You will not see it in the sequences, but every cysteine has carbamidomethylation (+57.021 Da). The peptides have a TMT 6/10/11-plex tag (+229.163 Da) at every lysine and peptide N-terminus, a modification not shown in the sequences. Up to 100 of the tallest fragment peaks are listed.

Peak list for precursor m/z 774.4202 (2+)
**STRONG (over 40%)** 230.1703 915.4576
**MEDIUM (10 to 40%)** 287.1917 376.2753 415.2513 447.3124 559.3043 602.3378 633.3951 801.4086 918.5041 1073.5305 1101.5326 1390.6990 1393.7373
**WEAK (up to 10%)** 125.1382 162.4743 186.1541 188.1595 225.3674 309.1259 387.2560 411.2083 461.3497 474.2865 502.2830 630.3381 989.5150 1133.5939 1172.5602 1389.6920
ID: GQSGAGNNWAK (0.99)
Elemental formula: C61[13C]8H108N18[15N]2O20 | Monoisotopic mass: 1546.8258 Da | Precursor error: +0.0 ppm | Specificity: one end was not made by the enzyme
Peaks accounted for:
230.1703 tag ion
287.1917 b1+
376.2753 y1+
387.2560 a2+
415.2513 b2+
447.3124 y2+
474.2865 a3+
502.2830 b3+
559.3043 b4+
630.3381 b5+
633.3951 y3+
801.4086 b7+
915.4576 b8+
918.5041 y6+
1073.5305 a9+
1101.5326 b9+
1133.5939 y9+
1172.5602 b10+

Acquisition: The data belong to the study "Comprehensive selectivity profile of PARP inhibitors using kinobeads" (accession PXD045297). The biological material was derived from Homo sapiens. Experimental condition: material: lysate mix of HEK293, K-562, HepG2 cells and placenta; method: kinobeads pull-down, TMT labelled. The peptides come from proteins digested with trypsin.